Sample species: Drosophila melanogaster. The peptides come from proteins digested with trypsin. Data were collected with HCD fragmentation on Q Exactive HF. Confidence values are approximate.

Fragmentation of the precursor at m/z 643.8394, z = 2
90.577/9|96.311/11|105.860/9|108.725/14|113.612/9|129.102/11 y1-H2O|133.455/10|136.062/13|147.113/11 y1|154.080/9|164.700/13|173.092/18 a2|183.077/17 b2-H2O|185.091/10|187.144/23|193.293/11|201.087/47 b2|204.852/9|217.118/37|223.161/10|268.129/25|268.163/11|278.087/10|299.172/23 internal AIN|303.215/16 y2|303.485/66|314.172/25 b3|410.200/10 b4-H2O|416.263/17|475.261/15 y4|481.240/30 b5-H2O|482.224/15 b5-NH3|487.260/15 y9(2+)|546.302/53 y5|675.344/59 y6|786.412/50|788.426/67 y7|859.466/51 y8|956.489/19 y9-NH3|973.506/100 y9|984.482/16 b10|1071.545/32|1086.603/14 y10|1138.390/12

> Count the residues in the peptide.
Number of residues: 12.

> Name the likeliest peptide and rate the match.
#1 EAINALEAGDRK 99%

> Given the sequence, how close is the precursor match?
A theoretical m/z of 643.8386 puts the error at +1.3 ppm.